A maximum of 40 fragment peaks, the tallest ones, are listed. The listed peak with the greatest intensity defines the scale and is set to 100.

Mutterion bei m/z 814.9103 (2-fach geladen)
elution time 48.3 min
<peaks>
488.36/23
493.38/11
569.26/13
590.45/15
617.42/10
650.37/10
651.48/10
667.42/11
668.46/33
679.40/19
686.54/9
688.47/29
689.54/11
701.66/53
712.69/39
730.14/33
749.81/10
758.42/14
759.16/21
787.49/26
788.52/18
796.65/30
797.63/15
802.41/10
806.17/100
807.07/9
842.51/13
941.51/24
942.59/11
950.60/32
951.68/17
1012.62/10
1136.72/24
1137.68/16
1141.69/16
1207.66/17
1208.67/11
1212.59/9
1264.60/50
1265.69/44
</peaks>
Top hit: IGGHGAE(+57.02)YVAEALER 90%
Modified residues: carbamidomethylation on E7
Formula: C70H109N21O24
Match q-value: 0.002
Source protein: Alpha-globin (Hbat1, A8DUV1)
Location: 18-32
Measured neutral mass: 1627.806 Da
Assignments: 806.17 = prec-H2O^2; 701.66 = y12^2; 1264.60 = y11; 1265.69 = y11+i; 730.14 = y13^2; 950.60 = y8; 688.47 = y6; 787.49 = y7; 941.51 = b9; 1136.72 = y9; 488.36 = y4; 679.40 = b7; 951.68 = y8+i; 1207.66 = y10; 1137.68 = y9+i; 1141.69 = b11; 758.42 = y14^2; 842.51 = b8; 1208.67 = y10+i; 689.54 = y6+i; 493.38 = b6; 942.59 = b9+i; 1012.62 = b10; 617.42 = y5; 1212.59 = b12

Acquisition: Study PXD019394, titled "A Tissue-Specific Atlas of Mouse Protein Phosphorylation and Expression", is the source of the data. The origin of the sample is Mus musculus. Sample details: run type: fraction series; material: brain; extract: whole proteome, in-gel tryptic digest; fraction: 12. Proteolysis was carried out with trypsin. Recorded with CID fragmentation (instrument: LTQ Orbitrap). Low-resolution MS/MS; allow 0.5 m/z on fragment masses.